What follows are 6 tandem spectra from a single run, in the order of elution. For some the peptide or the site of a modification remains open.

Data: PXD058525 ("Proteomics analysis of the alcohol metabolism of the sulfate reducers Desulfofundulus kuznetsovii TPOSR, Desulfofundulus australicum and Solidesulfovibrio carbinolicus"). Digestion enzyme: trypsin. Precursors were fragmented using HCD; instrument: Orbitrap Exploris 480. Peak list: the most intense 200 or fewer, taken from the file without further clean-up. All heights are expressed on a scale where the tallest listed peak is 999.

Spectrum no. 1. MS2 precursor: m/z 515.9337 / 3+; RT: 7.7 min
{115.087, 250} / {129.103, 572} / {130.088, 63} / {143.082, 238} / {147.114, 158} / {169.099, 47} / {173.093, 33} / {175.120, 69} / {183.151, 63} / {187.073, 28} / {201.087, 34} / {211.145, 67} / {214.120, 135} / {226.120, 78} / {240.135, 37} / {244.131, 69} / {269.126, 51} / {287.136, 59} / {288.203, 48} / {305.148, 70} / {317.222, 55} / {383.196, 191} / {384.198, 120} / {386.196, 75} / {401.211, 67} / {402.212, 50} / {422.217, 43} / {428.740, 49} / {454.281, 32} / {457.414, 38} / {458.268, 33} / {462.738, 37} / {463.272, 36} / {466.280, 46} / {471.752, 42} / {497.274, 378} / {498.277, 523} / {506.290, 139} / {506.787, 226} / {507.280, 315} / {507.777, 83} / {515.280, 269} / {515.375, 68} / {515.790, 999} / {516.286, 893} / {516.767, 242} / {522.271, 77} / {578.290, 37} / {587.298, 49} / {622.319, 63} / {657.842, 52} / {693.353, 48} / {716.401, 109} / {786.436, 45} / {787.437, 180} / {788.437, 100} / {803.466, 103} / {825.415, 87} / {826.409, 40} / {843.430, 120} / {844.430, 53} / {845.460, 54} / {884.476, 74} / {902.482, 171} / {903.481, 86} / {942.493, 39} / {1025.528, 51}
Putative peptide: unknown

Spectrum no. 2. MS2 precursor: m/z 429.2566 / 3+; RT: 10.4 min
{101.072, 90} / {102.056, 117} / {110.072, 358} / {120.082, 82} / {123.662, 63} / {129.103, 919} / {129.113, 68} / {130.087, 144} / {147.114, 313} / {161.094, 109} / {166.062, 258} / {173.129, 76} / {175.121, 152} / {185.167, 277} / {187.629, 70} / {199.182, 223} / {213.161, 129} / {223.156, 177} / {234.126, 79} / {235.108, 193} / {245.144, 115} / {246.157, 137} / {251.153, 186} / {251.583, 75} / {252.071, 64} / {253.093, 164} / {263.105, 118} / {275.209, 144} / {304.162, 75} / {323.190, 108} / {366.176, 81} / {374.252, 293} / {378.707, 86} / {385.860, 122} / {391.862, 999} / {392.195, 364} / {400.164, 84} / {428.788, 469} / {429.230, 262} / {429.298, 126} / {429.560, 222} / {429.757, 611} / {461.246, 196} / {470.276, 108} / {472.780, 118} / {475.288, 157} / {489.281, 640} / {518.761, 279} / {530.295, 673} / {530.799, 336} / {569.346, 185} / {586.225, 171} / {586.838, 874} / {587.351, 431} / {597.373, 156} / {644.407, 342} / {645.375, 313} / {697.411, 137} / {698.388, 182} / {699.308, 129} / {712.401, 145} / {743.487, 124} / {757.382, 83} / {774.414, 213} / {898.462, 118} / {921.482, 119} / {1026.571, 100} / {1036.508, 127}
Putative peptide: LLDREALAEKK
P(correct): 98%
Interpreted peaks: [(129.103, "y1-H2O"), (586.838, "y10++"), (530.295, "y9++"), (530.799, "y9++ isotope"), (147.114, "y1"), (199.182, "a2"), (698.388, "b6"), (475.288, "y4"), (275.209, "y2"), (130.087, "y1-NH3"), (472.780, "y8++"), (102.056, "Imm-E"), (470.276, "internal REAL"), (129.113, "Imm-R")]

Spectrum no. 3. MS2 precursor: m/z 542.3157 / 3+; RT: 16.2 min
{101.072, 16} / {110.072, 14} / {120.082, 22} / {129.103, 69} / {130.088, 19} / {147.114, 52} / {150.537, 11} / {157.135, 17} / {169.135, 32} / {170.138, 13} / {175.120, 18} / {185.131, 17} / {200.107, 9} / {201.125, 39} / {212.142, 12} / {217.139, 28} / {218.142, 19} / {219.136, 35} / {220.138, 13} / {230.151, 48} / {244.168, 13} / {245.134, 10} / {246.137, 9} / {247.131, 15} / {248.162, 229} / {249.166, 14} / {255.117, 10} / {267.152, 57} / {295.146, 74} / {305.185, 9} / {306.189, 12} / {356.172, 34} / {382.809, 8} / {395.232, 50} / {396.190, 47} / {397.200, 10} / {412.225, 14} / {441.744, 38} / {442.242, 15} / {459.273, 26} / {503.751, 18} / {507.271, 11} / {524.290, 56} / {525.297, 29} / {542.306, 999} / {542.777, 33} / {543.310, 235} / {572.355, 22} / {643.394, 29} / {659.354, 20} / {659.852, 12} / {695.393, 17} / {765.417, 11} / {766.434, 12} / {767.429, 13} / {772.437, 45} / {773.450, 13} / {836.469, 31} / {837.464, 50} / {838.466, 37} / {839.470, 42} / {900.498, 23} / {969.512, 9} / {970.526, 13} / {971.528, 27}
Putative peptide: no reliable match

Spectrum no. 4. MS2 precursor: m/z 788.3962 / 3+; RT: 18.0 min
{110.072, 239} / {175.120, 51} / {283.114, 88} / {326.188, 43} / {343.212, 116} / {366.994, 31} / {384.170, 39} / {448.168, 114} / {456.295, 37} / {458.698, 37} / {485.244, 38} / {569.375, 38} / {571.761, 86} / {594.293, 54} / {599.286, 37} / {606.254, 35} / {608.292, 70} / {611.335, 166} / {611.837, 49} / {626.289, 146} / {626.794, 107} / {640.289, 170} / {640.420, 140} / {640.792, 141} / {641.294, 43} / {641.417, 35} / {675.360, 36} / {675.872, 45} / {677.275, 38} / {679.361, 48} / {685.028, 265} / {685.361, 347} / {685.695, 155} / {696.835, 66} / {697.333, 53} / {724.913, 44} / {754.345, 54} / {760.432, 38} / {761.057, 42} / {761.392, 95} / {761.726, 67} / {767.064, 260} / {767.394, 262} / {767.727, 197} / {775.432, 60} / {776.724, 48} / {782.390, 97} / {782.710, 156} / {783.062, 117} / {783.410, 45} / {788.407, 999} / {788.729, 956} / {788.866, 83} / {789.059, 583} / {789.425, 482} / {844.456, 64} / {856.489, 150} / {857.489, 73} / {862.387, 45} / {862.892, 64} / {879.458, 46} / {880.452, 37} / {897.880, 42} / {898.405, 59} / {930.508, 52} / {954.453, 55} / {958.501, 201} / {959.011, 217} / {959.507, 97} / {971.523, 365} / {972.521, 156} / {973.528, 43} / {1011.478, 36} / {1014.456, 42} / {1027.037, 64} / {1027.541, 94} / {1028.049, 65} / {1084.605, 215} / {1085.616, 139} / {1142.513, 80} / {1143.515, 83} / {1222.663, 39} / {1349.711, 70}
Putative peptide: M[+15.9949]YHGTAHTVGAHIDTDAIIPAR
P(correct): 99%
Interpreted peaks: [(971.523, "y9"), (685.361, "y20+++ isotope"), (685.028, "y20+++"), (767.394, "p-CH4SO+++ isotope"), (767.064, "p-CH4SO+++"), (110.072, "Imm-H"), (959.011, "y19++ isotope"), (1084.605, "y10"), (958.501, "y19++"), (767.727, "p-CH4SO+++ 2nd isotope"), (640.289, "b12++"), (611.335, "y11++"), (972.521, "y9 isotope"), (782.710, "p-NH3+++"), (685.695, "y20+++ 2nd isotope"), (856.489, "y8"), (640.792, "b12++ isotope"), (640.420, "y6"), (1085.616, "y10 isotope"), (343.212, "y3"), (448.168, "b3"), (959.507, "y19++ 2nd isotope"), (782.390, "p-H2O+++"), (1027.541, "y20++ isotope"), (283.114, "a2"), (571.761, "b11++"), (1143.515, "b11 isotope"), (1142.513, "b11"), (857.489, "y8 isotope"), (1349.711, "y13"), (696.835, "b13++"), (1028.049, "y20++ 2nd isotope"), (862.892, "b16++ isotope"), (1027.037, "y20++"), (775.432, "y15++"), (954.453, "b18++"), (754.345, "b14++"), (697.333, "b13++ isotope"), (175.120, "y1"), (611.837, "y11++ isotope"), (879.458, "y17++"), (862.387, "b16++"), (724.913, "y14++"), (326.188, "y3-NH3"), (641.294, "b12++ 2nd isotope"), (973.528, "y9 2nd isotope"), (897.880, "b17++"), (1014.456, "b9"), (384.170, "b3-CH4SO"), (569.375, "y5"), (677.275, "b6"), (456.295, "y4"), (675.360, "y13++")]

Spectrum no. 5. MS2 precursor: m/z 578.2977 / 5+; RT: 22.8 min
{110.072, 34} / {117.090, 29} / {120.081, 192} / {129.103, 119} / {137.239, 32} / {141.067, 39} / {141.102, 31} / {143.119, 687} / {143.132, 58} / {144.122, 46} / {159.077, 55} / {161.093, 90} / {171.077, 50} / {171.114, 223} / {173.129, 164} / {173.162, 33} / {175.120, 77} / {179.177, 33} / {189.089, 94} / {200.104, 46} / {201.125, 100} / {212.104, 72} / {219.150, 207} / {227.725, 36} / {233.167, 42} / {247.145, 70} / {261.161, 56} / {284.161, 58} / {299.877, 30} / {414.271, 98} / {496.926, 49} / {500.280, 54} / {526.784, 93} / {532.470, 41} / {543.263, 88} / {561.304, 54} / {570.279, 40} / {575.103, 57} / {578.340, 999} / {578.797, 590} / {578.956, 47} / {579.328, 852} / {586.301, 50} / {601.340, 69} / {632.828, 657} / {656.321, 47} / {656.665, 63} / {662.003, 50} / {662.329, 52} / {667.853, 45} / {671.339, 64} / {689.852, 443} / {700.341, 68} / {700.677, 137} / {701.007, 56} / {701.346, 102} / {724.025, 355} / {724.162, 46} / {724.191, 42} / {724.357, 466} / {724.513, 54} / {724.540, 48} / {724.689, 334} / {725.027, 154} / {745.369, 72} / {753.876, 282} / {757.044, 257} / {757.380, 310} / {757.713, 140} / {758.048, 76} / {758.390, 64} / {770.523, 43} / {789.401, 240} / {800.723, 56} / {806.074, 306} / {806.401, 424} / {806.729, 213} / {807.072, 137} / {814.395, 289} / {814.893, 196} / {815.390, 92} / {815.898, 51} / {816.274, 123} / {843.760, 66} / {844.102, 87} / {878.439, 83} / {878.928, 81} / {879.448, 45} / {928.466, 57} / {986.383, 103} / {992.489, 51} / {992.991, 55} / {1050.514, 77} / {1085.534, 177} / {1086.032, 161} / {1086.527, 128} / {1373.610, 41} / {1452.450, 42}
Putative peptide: no peptide assigned

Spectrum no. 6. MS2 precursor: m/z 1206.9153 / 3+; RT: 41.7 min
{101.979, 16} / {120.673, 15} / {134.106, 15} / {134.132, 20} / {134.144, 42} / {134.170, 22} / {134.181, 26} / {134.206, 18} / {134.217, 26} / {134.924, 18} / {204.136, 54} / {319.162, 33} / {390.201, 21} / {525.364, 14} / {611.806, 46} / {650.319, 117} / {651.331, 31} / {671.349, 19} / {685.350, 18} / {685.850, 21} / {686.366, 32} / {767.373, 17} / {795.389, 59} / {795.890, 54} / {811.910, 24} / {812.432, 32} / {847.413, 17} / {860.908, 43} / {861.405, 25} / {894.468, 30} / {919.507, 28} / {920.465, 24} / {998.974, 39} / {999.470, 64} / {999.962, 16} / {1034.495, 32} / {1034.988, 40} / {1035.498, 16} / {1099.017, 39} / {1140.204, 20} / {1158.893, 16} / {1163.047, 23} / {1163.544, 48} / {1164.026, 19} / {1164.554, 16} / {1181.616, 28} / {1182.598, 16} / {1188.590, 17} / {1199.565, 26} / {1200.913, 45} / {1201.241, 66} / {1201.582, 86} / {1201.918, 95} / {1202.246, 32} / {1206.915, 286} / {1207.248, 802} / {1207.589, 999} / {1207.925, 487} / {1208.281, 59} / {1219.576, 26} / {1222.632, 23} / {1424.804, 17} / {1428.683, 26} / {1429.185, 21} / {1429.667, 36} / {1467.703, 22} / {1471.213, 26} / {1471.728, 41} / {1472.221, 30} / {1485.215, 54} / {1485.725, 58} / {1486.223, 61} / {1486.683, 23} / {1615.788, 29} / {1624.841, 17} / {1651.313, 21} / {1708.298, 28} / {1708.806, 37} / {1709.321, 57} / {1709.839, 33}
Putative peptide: MIIGRDHAGVGDFYGMFEAQEIFDRIPYADGK
P(correct): 90%
Interpreted peaks: [(1207.589, "p+++ 2nd isotope"), (1207.248, "p+++ isotope"), (1207.925, "p+++ 3rd isotope"), (1206.915, "p+++"), (650.319, "y6"), (1201.918, "p-H2O+++ 3rd isotope"), (1201.582, "p-H2O+++ 2nd isotope"), (1201.241, "p-H2O+++ isotope"), (999.470, "b18++ isotope"), (1486.223, "b26++ 2nd isotope"), (795.389, "b15++"), (1485.725, "b26++ isotope"), (1709.321, "b30++ 2nd isotope"), (1485.215, "b26++"), (204.136, "y2"), (795.890, "b15++ isotope"), (1163.544, "b21++ isotope"), (611.806, "b12++"), (1200.913, "p-H2O+++"), (860.908, "b16++"), (1034.988, "b19++ isotope"), (998.974, "b18++"), (1708.806, "b30++ isotope"), (319.162, "y3"), (686.366, "b6"), (1034.495, "b19++"), (894.468, "b8"), (919.507, "y8"), (1181.616, "y10"), (1708.298, "b30++"), (1219.576, "b22++"), (1428.683, "b25++"), (861.405, "b16++ isotope"), (811.910, "y14++"), (1163.047, "b21++"), (1222.632, "b12"), (685.850, "b13++ isotope"), (390.201, "y4"), (1429.185, "b25++ isotope"), (685.350, "b13++"), (1035.498, "b19++ 2nd isotope")]